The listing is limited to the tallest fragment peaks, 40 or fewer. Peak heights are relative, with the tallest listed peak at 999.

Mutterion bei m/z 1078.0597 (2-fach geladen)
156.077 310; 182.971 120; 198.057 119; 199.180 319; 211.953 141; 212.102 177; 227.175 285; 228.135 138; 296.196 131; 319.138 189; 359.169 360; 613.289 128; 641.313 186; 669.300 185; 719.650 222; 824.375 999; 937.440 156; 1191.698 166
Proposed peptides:
* LILSETSIFDVLPNFFYH (90%)
PTMs: none; Molecular formula: C105H151N21O28; Calculated monoisotopic mass: 2154.1037 Da; Bonds covered: 6 of 17; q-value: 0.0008; Protein's organism: Homo sapiens; Neutral mass: 2154.105 Da; Termini: one end was not made by the enzyme; Residues whose order the peaks leave open: L3-V11, P13-N14
What each peak is:
m/z 156.077: y1
m/z 199.180: a2
m/z 212.102: int. PN
m/z 227.175: b2
m/z 319.138: y2
m/z 359.169: int. PNF
m/z 613.289: y4
m/z 669.300: int. PNFFY
m/z 824.375: y6
m/z 937.440: y7

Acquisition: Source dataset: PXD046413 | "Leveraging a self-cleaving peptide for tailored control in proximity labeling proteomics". Sample origin: Homo sapiens. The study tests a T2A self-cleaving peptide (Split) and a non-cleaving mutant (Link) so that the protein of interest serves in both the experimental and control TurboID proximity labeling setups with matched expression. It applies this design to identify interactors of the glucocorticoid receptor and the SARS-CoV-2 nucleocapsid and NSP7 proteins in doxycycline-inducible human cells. The digest was prepared with trypsin. MS instrument: Q Exactive HF. Processing: isotope clusters collapsed and converted to charge 1; other peaks left as measured.